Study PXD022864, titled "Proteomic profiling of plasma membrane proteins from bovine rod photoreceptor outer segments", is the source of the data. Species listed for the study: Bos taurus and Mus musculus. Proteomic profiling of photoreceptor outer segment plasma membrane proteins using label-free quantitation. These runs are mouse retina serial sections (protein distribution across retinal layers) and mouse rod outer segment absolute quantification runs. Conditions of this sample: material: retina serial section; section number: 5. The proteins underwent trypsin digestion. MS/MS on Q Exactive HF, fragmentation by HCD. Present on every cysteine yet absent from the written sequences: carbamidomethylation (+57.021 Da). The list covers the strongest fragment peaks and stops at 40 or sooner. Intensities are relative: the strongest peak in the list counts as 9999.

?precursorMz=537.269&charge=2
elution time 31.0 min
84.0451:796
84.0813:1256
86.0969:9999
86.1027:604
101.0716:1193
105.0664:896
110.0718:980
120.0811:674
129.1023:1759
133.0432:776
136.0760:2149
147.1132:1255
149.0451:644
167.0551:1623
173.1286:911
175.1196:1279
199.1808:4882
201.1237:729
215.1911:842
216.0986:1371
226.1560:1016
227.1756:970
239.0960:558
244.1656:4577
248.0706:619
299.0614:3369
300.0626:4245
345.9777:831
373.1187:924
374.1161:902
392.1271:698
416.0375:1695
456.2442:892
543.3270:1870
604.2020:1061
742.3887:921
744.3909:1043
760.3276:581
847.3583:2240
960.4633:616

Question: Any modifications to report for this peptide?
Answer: No, there is none to report.

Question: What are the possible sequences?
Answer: ILSGSCPDPK
Reliability: 0.99

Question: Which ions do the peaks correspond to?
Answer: 84.0813 imm K-NH3, 86.0969 imm L/I, 129.1023 y1-H2O, 133.0432 imm C(cam), 147.1132 y1, 173.1286 internal LS-CO, 199.1808 a2, 201.1237 internal LS, 226.1560 y2-H2O, 227.1756 b2, 244.1656 y2, 248.0706 internal SC, 373.1187 internal CPD, 456.2442 y4, 760.3276 y7, 847.3583 y8